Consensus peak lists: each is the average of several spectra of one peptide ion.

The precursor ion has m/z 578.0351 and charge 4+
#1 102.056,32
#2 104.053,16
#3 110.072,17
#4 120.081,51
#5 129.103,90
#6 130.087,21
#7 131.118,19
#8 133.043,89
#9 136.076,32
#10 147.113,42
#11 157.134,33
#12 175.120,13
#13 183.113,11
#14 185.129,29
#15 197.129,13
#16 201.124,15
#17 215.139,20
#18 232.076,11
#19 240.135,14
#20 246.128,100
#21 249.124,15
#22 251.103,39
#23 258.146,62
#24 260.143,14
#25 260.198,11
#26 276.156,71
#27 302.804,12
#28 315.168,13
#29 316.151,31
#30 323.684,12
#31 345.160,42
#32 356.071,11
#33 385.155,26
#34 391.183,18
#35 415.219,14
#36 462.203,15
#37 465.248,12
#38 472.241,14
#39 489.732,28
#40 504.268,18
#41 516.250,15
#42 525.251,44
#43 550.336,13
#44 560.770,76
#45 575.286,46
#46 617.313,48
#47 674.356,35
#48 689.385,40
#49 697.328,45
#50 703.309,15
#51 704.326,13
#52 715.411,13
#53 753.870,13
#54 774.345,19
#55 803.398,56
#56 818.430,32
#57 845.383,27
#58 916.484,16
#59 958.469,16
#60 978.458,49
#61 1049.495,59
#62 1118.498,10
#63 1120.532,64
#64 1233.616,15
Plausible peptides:
- MKSDLVELC[+57.0215]LAAC[+57.0215]EGKLDEK 0.99
Bonds covered: 16 of 19
Peak assignments: 102.056 Imm-E, 104.053 Imm-M, 129.103 y1-18, 130.087 y1-17, 133.043 Imm-C(cam), 147.113 y1, 157.134 internal LA-28, 185.129 internal LA, 232.076 internal AC[+57.0215], 258.146 y2-18, 260.143 b2, 276.156 y2, 315.168 internal EGK, 316.151 internal SDL, 345.160 internal C[+57.0215]LA, 391.183 y3, 415.219 internal SDLV, 462.203 b4, 489.732 y8^2, 504.268 y4, 516.250 y9-18^2, 525.251 y9^2, 560.770 y10^2, 575.286 b5, 617.313 y11^2, 674.356 b6, 689.385 y6, 697.328 y12^2, 753.870 y13^2, 803.398 b7, 818.430 y7, 916.484 b8, 978.458 y8, 1049.495 y9, 1120.532 y10, 1233.616 y11

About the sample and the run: The sample under study is from Escherichia coli. Fragmentation method: HCD.